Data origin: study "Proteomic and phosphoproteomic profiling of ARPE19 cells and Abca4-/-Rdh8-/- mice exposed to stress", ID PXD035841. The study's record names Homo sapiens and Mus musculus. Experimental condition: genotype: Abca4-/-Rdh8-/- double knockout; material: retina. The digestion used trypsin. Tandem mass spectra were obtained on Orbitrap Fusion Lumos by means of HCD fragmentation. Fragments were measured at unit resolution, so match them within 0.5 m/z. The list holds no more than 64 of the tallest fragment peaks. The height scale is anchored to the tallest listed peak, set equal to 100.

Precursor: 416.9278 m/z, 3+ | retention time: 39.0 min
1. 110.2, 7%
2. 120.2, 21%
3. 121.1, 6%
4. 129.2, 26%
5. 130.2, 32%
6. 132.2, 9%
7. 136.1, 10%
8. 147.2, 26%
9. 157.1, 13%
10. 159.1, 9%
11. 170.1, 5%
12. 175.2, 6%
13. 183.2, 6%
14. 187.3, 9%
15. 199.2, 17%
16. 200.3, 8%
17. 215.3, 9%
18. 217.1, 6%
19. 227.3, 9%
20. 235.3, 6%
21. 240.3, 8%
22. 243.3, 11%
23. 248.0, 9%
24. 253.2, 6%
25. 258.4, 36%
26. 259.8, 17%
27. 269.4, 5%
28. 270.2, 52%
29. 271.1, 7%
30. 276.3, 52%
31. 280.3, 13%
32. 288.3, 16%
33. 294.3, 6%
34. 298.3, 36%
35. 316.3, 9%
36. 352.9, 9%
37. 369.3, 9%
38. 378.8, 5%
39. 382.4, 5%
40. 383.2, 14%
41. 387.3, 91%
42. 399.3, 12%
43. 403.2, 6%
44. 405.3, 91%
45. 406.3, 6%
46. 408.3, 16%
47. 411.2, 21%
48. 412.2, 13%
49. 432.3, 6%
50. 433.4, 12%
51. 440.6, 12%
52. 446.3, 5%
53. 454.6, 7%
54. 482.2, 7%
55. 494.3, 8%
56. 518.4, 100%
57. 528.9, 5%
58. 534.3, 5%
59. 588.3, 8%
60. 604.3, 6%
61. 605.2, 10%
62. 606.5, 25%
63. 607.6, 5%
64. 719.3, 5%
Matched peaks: 147.2 y1 +K | 199.2 y3^2 +HI | 494.3 y4 +P | 248.0 y4^2 | 405.3 y7^2 +ISD | 440.6 b4 | 129.2 y1-H2O | 243.3 y2-NH3 | 411.2 parent-H2O^3 | 110.2 H immonium
Interpretation: KLVVISDPHIK [very likely]
Formula: C58H101N15O15
Calculated monoisotopic mass: 1247.7602 Da
Explained intensity: 22%
Bond coverage: 4 of 10
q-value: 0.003
Observed mass: 1247.762 Da
Residues whose order the peaks leave open: K1-V4, I5-D7, H9-I10